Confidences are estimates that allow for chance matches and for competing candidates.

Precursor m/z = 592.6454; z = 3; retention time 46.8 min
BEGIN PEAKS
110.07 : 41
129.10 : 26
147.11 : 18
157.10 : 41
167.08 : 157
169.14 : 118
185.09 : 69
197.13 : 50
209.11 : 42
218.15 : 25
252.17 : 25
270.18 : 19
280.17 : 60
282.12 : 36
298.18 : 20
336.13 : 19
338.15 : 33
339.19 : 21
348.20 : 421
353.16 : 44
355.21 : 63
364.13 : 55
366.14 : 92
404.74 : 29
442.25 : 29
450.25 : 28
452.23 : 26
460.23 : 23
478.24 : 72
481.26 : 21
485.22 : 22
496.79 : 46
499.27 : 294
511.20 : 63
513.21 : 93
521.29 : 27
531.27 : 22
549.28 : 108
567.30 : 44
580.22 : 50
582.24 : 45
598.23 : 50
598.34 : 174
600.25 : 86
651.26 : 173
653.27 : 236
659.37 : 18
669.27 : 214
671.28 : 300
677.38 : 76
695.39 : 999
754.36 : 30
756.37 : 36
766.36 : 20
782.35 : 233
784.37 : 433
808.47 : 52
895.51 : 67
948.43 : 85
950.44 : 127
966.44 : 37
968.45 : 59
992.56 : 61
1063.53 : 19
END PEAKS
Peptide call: (ac)-EGHFSALPSLPVGSHAK 0.99
Modified residues: acetylation on the N-terminus
Precursor error: +8.0 ppm
Species: Homo sapiens
Precursor neutral mass: 1774.914 Da
Fragment matches:
m/z 110.07: imm. H
m/z 129.10: y1-H2O
m/z 147.11: y1
m/z 157.10: int(VG)
m/z 167.08: int(PS-H2O)
m/z 169.14: int(PV-CO)
m/z 185.09: int(PS)
m/z 197.13: int(PV)
m/z 209.11: int(HA)
m/z 218.15: y2
m/z 280.17: int(LPS-H2O)
m/z 282.12: int(GSH)
m/z 298.18: int(LPS)
m/z 338.15: a3
m/z 339.19: y7-H2O^2
m/z 348.20: y7^2
m/z 353.16: int(GSHA)
m/z 355.21: y3
m/z 366.14: b3
m/z 404.74: y8^2
m/z 442.25: y4
m/z 478.24: int(PVGSH)
m/z 481.26: y5-H2O
m/z 485.22: a4
m/z 496.79: y10^2
m/z 499.27: y5
m/z 513.21: b4
m/z 549.28: int(PVGSHA)
m/z 582.24: b5-H2O
m/z 598.34: y6
m/z 600.25: b5
m/z 653.27: b6-H2O
m/z 671.28: b6
m/z 677.38: y7-H2O
m/z 695.39: y7
m/z 756.37: a7
m/z 766.36: b7-H2O
m/z 784.37: b7
m/z 808.47: y8
m/z 895.51: y9
m/z 950.44: b9-H2O
m/z 968.45: b9
m/z 992.56: y10
m/z 1063.53: b10-H2O

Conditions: Sampled organism(s): Homo sapiens. Cleaved with trypsin. Ions fragmented via HCD.